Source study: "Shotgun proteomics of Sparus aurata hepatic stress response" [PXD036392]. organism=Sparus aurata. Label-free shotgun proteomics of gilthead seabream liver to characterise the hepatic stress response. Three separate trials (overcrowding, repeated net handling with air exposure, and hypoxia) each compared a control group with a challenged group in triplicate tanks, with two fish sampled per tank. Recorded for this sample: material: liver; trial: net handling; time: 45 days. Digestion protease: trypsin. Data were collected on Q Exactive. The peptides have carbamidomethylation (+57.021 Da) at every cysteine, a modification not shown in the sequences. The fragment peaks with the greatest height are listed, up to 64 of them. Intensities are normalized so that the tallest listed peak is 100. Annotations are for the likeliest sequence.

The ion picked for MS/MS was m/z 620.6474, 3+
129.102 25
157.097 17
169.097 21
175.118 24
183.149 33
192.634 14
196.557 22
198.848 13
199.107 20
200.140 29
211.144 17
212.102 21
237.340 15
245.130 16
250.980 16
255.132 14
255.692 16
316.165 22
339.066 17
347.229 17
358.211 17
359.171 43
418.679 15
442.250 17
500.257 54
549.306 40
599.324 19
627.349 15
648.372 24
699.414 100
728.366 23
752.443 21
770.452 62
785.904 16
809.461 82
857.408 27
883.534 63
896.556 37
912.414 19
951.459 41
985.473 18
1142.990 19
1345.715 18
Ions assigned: y1 (175.118) | y4 (500.257) | y5 (599.324) | y6 (728.366) | y7 (857.408) | y8 (985.473) | b2 (199.107) | b6 (627.349)
Candidate: TPAFPIFTQEEVTSHR 99%
Calculated mass: 1858.9214 Da
Source protein: Sulfite oxidase, mitochondrial (SUOX, A0A671Y9Y1)
Location: 90-105
Precursor neutral mass: 1858.920 Da
Order not fixed by the main ion series: T1-P2, A3-I6, F7-T8, T13-H15